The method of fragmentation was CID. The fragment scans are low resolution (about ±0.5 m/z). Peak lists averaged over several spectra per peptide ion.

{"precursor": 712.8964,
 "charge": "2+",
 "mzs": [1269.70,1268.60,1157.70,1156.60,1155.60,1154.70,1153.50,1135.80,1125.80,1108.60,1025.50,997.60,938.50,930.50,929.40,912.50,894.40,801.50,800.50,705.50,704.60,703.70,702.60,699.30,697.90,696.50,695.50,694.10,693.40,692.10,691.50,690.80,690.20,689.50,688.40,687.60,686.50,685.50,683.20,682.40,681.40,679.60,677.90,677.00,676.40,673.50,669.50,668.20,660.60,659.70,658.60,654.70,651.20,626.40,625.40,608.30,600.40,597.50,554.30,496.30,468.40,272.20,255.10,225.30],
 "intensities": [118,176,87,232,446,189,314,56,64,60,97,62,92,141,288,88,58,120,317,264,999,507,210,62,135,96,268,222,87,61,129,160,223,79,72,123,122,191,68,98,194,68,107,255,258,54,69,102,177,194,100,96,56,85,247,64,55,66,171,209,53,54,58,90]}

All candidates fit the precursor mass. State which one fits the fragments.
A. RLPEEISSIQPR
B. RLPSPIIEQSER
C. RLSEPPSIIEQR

RLPEEISSIQPR (A).

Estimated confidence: 0.99
What each peak is: 255.10 is y2-NH3 | 272.20 is y2 | 468.40 is a4 | 496.30 is b4 | 597.50 is a5 | 600.40 is y5 | 608.30 is b5-NH3 | 625.40 is b5 | 626.40 is b5 iso1 | 669.50 is y6-H2O | 687.60 is y6 | 688.40 is y6 iso1 | 703.70 is p-H2O 2+ | 800.50 is y7 | 801.50 is y7 iso1 | 894.40 is b8-H2O | 912.50 is b8 | 929.40 is y8 | 930.50 is y8 iso1 | 997.60 is a9 | 1025.50 is b9 | 1135.80 is b10-H2O | 1153.50 is b10 | 1154.70 is b10 iso1 | 1155.60 is y10 | 1156.60 is y10 iso1 | 1268.60 is y11 | 1269.70 is y11 iso1